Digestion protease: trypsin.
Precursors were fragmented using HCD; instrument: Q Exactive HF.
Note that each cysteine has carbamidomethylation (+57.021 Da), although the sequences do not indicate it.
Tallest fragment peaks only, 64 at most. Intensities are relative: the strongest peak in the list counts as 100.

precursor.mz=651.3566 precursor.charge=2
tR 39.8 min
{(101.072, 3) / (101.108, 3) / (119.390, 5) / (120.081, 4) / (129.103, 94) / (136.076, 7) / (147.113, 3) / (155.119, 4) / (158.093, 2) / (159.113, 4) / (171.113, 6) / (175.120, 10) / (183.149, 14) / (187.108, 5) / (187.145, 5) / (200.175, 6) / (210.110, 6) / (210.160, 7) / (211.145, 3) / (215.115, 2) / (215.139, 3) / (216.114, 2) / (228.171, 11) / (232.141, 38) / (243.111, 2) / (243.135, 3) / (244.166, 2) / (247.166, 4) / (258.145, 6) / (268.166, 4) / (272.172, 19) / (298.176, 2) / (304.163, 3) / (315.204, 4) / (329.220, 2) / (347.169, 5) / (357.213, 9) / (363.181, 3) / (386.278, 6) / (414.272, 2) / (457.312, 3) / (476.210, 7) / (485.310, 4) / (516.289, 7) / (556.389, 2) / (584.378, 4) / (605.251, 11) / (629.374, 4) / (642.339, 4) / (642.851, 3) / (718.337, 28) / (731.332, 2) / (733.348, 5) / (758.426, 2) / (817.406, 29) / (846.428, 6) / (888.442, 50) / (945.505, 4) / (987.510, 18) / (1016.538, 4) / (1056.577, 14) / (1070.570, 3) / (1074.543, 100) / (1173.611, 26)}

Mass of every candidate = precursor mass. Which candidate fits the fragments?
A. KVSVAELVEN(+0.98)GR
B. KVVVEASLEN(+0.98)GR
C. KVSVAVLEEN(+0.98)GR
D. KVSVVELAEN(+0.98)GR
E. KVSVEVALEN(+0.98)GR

C, peptide KVSVAVLEEN(+0.98)GR. Totals of matched b and y ions: 14 for A, 9 for B, 17 for C, 12 for D and 13 for E.

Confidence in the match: 0.99
Peak labels: 175.120 -> y1, 232.141 -> y2, 347.169 -> y3, 476.210 -> y4, 605.251 -> y5, 718.337 -> y6, 817.406 -> y7, 888.442 -> y8, 987.510 -> y9, 1074.543 -> y10, 1173.611 -> y11, 228.171 -> b2, 315.204 -> b3, 414.272 -> b4, 485.310 -> b5, 584.378 -> b6, 1070.570 -> b10, 158.093 -> y1-NH3, 215.115 -> y2-NH3, 210.160 -> b2-H2O, 211.145 -> b2-NH3, 298.176 -> b3-NH3, 101.108 -> a1, 200.175 -> a2, 386.278 -> a4, 457.312 -> a5, 159.113 -> int VS-CO, 171.113 -> int VA, 187.108 -> int VS, 215.139 -> int LE-CO, 243.135 -> int LE, 258.145 -> int SVA, 357.213 -> int VSVA